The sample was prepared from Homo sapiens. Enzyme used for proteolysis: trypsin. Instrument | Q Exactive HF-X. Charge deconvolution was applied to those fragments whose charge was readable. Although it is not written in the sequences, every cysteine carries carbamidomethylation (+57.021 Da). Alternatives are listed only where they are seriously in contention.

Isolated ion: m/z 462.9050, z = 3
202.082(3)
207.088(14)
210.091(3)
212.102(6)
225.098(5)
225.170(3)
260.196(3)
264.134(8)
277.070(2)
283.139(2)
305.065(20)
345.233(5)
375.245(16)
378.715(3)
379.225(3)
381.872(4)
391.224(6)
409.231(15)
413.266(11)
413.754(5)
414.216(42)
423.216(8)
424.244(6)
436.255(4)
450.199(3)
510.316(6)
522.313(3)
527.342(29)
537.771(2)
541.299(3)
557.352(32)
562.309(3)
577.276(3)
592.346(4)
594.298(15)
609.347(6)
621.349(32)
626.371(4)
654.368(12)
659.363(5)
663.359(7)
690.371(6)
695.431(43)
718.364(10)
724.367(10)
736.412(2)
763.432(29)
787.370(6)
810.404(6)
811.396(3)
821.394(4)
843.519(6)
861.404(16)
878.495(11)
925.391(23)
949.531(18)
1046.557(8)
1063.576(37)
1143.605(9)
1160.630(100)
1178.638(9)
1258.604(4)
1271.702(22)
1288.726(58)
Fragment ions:
ion	m/z
internal-PNA	283.139
y3-NH3+	413.266
y4-NH3+	510.316
y4+	527.342
b7-H3PO4+	594.298
y6+	695.431
y9-H3PO4+	878.495
y10-H3PO4+	949.531
y11-H3PO4+	1063.576
y12-H3PO4+	1160.630
y12+	1258.604
Top hit: KPNAGGS[+79.9663]PAPVRR (99%)
PTMs: phosphorylation on S7
Molecular formula: C55H96N21O19P
Error: +0.2 ppm
Species: Homo sapiens
Residues the ladder does not order: P2-S7, P8-A9, P10-R13